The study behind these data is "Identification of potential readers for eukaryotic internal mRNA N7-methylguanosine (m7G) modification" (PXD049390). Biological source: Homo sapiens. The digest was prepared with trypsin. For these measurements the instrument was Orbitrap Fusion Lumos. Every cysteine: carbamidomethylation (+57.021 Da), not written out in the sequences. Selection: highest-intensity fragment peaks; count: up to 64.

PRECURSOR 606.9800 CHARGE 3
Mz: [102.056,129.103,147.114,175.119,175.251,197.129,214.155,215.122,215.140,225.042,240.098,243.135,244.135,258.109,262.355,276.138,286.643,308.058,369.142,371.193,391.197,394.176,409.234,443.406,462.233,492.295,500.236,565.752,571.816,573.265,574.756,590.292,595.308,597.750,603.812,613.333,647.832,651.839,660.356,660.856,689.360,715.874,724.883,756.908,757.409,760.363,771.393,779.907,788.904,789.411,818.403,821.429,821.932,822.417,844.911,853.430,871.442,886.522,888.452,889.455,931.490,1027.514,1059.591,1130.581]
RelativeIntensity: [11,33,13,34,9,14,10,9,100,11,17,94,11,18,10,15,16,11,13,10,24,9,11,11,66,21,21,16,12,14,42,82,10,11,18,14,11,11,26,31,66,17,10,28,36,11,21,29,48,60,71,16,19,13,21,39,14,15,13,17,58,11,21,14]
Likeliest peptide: LEEQLM[Oxidation]KLEVQATDR (confident)
Elemental formula: C76H131N21O28S; Monoisotopic mass: 1817.9193 Da; Precursor mass error: -0.6 ppm; Bonds covered: 12 of 14; Protein match: DNA topoisomerase 1 (TOP1, P11387); Residues: 694-708; Species: Homo sapiens; Order taken from the database: E3-Q4, T13-D14
Assigned peaks:
y(1): 175.119
y(3): 391.197
y(4): 462.233
y(5): 590.292
y(6): 689.360
y(7): 818.403
y(8): 931.490
y(9): 1059.591
y(10)^2: 603.812
y(11)^2: 660.356
y(13)^2: 788.904
y(14)^2: 853.430
b(2): 243.135
b(4): 500.236
b(6): 760.363
b(7): 888.452
b(9): 1130.581
y(5)-17: 573.265
y(5)-18^2: 286.643
y(10)-64^2: 571.816
y(11)-17^2: 651.839
y(12)-17^2: 715.874
y(13)-64^2: 756.908
y(13)-18^2: 779.907
y(14)-64^2: 821.429
y(14)-17^2: 844.911
b(5)-18: 595.308
a(2): 215.140
internal-EQ-18: 240.098
internal-EQ: 258.109
internal-M[Oxidation]K: 276.138
internal-EQL: 371.193
imm E: 102.056
y(11)^2 isotope: 660.856
y(13)-64^2 isotope: 757.409
y(13)^2 isotope: 789.411
y(14)-64^2 isotope: 821.932